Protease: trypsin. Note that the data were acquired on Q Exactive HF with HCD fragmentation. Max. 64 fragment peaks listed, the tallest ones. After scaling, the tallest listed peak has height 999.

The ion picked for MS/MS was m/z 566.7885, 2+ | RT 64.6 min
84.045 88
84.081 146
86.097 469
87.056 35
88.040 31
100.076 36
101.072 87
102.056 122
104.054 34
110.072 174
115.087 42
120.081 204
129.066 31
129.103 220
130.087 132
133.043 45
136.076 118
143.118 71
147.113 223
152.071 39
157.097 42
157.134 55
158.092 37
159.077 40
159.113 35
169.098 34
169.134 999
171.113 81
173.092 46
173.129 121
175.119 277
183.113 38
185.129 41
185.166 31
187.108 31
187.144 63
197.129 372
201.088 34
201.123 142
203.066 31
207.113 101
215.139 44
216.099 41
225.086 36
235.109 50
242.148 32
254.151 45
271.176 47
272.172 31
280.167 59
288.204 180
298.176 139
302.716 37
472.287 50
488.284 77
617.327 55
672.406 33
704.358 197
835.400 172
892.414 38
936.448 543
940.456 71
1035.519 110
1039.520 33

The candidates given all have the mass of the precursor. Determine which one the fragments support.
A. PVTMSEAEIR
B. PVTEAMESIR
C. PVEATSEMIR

PVTMSEAEIR, labeled A.

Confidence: 0.99
Assignments:
175.12 → y1
288.20 → y2
488.28 → y4
617.33 → y5
704.36 → y6
835.40 → y7
936.45 → y8
1035.52 → y9
197.13 → b2
298.18 → b3
158.09 → y1-NH3
271.18 → y2-NH3
280.17 → b3-H2O
940.46 → b9-H2O
169.13 → a2
173.09 → int(EA-CO)
173.13 → int(VT-CO)
183.11 → int(VT-H2O)
201.09 → int(EA)
201.12 → int(VT)
84.05 → Imm-E-H2O
86.10 → Imm-L/I
102.06 → Imm-E
104.05 → Imm-M